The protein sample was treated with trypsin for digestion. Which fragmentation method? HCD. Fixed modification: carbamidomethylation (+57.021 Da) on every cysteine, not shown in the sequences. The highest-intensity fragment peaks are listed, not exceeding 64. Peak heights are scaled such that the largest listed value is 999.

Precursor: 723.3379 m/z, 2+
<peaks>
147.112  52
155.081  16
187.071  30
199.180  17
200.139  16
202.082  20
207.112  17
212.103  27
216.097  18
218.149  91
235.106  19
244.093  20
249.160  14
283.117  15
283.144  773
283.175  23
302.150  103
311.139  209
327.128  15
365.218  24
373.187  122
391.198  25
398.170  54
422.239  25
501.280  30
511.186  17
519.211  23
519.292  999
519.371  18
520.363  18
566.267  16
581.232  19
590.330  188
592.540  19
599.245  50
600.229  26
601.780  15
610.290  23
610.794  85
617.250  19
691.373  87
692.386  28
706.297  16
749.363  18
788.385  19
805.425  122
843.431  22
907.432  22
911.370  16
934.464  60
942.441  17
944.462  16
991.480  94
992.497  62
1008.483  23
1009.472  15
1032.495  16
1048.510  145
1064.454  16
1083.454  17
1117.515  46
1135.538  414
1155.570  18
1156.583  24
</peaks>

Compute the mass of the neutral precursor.
The neutral mass is 1444.661 Da, from (m/z − 1.00728) × 2.

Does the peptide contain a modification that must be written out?
Negative.

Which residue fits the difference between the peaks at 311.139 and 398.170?
The peaks are 87.031 apart, matching serine (S) with residue mass 87.032.

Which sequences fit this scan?
YFSGGENTAPGFAK
Probability correct: 99%

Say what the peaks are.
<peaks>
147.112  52 y(1)
155.081  16 internal PG
187.071  30 internal GE
199.180  17 ?
200.139  16 y(2)-18
202.082  20 internal SGG
207.112  17 internal FS-28
212.103  27 ?
216.097  18 internal NT
218.149  91 y(2)
235.106  19 internal FS
244.093  20 internal EN
249.160  14 ?
283.117  15 ?
283.144  773 a(2)
283.175  23 ?
302.150  103 internal PGF
311.139  209 b(2)
327.128  15 ?
365.218  24 y(3)
373.187  122 internal APGF
391.198  25 ?
398.170  54 b(3)
422.239  25 y(4)
501.280  30 ?
511.186  17 ?
519.211  23 ?
519.292  999 y(5)
519.371  18 ?
520.363  18 ?
566.267  16 ?
581.232  19 ?
590.330  188 y(6)
592.540  19 ?
599.245  50 ?
600.229  26 ?
601.780  15 ?
610.290  23 ?
610.794  85 ?
617.250  19 ?
691.373  87 y(7)
692.386  28 ?
706.297  16 ?
749.363  18 ?
788.385  19 y(8)-17
805.425  122 y(8)
843.431  22 ?
907.432  22 ?
911.370  16 ?
934.464  60 y(9)
942.441  17 ?
944.462  16 ?
991.480  94 y(10)
992.497  62 ?
1008.483  23 ?
1009.472  15 ?
1032.495  16 ?
1048.510  145 y(11)
1064.454  16 ?
1083.454  17 ?
1117.515  46 y(12)-18
1135.538  414 y(12)
1155.570  18 ?
1156.583  24 ?
</peaks>

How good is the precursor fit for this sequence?
The m/z calculates to 723.3384, so the error is -0.7 ppm.

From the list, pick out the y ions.
y1, y2, y3, y4, y5, y6, y7, y8, y9, y10, y11 and y12.

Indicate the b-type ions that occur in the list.
b2 and b3.

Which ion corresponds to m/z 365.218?
Ion: y(3). m/z: 365.218. Corresponds to the last 3 residues (FAK), charge 1+.